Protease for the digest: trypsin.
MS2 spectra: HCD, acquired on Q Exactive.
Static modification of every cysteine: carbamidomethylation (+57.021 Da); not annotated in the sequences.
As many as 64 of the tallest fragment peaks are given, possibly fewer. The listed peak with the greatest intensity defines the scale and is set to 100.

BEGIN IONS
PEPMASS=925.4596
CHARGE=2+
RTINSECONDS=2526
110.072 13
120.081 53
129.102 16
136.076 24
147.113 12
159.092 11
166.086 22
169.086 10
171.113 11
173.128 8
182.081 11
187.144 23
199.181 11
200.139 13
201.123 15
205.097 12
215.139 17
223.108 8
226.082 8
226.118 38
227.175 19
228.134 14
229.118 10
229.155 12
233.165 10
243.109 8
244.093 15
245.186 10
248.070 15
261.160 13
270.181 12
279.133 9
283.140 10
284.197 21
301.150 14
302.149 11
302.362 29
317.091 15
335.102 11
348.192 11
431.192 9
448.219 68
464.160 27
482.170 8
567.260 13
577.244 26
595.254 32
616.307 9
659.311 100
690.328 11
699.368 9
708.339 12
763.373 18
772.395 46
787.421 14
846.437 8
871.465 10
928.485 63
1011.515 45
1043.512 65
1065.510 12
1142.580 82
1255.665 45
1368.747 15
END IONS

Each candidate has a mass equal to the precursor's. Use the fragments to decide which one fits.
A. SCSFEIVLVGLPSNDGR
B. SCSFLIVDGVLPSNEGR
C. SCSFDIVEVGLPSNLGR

The answer is B. The counts of b and y ions that match are 4 for A, 13 for B and 4 for C.

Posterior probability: 0.99
Peak annotations: 120.081 -> immonium F | 199.181 -> internal-LI-CO | 226.082 -> internal-NE-H2O | 227.175 -> internal-LI | 233.165 -> internal-FL-CO | 244.093 -> internal-NE | 248.070 -> b2 | 261.160 -> internal-FL | 270.181 -> internal-GVL | 317.091 -> b3-H2O | 335.102 -> b3 | 348.192 -> internal-SFL | 464.160 -> b4-H2O | 482.170 -> b4 | 567.260 -> a5 | 577.244 -> b5-H2O | 595.254 -> b5 | 659.311 -> y6 | 690.328 -> b6-H2O | 708.339 -> b6 | 772.395 -> y7 | 871.465 -> y8 | 928.485 -> y9 | 1043.512 -> y10 | 1142.580 -> y11 | 1255.665 -> y12 | 1368.747 -> y13